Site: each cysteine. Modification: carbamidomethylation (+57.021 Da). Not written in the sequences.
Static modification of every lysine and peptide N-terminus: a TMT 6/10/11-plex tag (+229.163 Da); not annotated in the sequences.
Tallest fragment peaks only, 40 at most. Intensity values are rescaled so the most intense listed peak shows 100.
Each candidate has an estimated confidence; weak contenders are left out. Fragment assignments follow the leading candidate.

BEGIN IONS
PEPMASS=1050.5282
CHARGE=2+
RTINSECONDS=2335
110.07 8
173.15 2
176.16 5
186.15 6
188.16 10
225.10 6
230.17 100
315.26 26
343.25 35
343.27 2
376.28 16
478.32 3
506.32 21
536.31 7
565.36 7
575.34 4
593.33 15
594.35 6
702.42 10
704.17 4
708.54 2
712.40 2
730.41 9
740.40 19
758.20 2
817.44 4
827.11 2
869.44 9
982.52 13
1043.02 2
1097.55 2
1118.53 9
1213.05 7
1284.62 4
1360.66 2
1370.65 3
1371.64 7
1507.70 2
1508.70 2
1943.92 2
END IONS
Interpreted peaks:
376.28  y1
536.31  y2
593.33  y3
740.40  y4
869.44  y5
982.52  y6
1097.55  y7
1370.65  y10
343.25  b1
506.32  b2
730.41  b4
817.44  b5
1118.53  b8
1360.66  b10
575.34  b3-H2O
712.40  b4-H2O
315.26  a1
478.32  a2
565.36  a3
702.42  a4
225.10  internal SH
110.07  H immonium
230.17  tag ion
Proposed sequence: IYSHSGEDIEFGCK, probability 0.99
Mods: only the fixed ones | Calculated monoisotopic mass: 2099.0399 Da | Precursor error: +0.9 ppm | Explained intensity: 83% | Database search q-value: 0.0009 | Neutral mass: 2099.042 Da | Order not shown by the fragments: S3-H4, G6-E7

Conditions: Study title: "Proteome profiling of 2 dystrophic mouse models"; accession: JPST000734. Sample: Mus musculus. Conditions of this sample: strain: C57BL/6 background; material: tibialis anterior muscle; health: mixed: healthy and Duchenne muscular dystrophy models; time: 16 weeks of age; multiplexed genotypes: wild type, mdx, mdx52 (3 mice each); fraction: IEF fraction 65. Enzymatic digestion was performed using trypsin. Acquisition: HCD on Q Exactive.